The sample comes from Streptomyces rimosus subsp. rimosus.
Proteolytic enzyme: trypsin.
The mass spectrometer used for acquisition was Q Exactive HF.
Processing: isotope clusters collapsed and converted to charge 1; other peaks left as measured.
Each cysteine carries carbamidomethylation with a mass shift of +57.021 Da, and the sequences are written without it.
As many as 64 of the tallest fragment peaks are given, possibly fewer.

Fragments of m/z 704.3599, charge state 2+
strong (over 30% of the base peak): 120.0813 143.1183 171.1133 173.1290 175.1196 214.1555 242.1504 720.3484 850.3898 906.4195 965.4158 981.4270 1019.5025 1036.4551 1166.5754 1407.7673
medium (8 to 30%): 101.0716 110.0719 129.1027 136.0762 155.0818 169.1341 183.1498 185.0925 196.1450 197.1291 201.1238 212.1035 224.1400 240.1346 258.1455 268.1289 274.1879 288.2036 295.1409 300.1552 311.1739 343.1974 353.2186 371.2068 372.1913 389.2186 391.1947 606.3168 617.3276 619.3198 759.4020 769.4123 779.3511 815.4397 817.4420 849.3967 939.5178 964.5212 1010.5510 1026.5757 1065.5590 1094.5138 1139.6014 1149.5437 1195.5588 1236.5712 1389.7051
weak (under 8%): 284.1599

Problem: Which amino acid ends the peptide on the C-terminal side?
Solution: Arginine, R.

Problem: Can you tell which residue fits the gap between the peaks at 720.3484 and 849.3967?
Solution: The interval measures 129.0483 and matches glutamate (E), residue mass 129.0426.

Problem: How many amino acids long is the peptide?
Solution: Residue count: 12.

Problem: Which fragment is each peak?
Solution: 101.0716 a1+, 120.0813 Imm-F, 175.1196 y1+, 214.1555 a2+, 224.1400 b2-H2O+, 242.1504 b2+, 300.1552 internal LGE, 371.2068 b3-H2O+, 372.1913 b3-NH3+, 389.2186 b3+, 391.1947 y3+, 720.3484 y6+, 849.3967 y7+, 906.4195 y8+, 1019.5025 y9+, 1149.5437 y10-NH3+, 1166.5754 y10+

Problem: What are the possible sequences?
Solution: QLFLGETLDSER
Est. probability: 99%

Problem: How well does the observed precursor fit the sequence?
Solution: Calc. m/z 704.3594, error +0.8 ppm.

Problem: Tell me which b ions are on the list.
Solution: b2 and b3.